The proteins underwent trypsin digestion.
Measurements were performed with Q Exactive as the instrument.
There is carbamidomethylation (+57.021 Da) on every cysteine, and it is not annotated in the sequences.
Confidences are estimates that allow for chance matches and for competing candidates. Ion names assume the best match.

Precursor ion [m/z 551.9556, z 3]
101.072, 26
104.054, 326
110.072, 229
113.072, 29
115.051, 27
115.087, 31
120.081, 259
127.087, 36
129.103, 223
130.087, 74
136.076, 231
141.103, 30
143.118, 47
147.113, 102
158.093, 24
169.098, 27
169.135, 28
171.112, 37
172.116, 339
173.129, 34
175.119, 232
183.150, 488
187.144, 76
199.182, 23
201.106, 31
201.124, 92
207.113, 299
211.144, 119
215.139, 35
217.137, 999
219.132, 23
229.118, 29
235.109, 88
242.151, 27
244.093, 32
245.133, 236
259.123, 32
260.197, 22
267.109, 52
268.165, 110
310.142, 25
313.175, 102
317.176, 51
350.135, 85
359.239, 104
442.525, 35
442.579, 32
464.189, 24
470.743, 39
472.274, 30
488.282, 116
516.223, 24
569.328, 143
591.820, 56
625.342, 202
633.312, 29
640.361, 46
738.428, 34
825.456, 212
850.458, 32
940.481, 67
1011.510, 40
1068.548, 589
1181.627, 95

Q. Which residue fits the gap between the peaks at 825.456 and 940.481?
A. Difference 115.025, in line with aspartate (D) (residue mass 115.027).

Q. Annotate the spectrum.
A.
104.054: imm(M)
110.072: imm(H)
143.118: internal-LG-CO
158.093: y1-NH3
171.112: internal-LG
173.129: internal-SI-CO
175.119: y1
183.150: internal-PL-CO
201.124: internal-SI
211.144: internal-PL
217.137: a2
242.151: internal-LGA
244.093: internal-GAD
245.133: b2
267.109: internal-HE
268.165: internal-PLG
313.175: y5(2+)
359.239: y3
470.743: y8(2+)
488.282: y4
625.342: y5
738.428: y6
825.456: y7
940.481: y8
1011.510: y9
1068.548: y10
1181.627: y11

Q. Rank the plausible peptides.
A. MIMPLGADSIHEAIR, probability 99%